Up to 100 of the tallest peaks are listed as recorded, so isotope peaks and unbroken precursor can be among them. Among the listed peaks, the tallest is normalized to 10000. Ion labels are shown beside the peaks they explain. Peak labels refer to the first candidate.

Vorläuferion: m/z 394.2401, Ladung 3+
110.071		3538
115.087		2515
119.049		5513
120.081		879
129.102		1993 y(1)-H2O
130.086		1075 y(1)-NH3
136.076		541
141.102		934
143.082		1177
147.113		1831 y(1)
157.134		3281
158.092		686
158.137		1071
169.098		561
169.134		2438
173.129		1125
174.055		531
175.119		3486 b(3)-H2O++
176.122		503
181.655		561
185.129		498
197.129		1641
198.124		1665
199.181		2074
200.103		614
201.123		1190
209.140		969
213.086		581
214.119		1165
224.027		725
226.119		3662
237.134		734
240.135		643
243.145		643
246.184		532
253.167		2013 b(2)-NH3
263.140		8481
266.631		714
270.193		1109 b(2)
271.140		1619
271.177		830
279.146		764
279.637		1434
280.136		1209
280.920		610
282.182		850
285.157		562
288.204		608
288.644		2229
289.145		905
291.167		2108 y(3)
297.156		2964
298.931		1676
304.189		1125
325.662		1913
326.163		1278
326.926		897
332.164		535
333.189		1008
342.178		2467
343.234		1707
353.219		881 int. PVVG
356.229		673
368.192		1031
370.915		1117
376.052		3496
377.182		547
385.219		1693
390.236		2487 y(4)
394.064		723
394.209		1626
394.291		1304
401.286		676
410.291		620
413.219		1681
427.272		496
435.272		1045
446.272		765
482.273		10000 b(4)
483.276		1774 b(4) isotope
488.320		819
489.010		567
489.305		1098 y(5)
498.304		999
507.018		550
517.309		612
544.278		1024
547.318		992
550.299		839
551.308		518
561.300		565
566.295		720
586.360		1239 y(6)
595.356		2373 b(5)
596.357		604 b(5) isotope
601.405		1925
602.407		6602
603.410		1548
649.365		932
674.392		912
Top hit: LRPDIPVVGSK
Posterior probability: 99%
Alternatives: none in contention
Mods: none; Precursor error: +0.8 ppm; Matched intensity: 23%; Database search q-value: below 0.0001; Protein: Ribonuclease J (rnj, P9WGZ9); Position in protein: 96-106

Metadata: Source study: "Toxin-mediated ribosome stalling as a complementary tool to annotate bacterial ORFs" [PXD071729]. Derived from Mycobacterium tuberculosis H37Rv. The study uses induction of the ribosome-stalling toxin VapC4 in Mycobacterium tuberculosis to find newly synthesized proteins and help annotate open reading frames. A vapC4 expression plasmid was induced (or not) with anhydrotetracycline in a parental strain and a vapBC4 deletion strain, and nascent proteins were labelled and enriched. Proteins were digested with trypsin. The experiment used Orbitrap Eclipse as its mass spectrometer.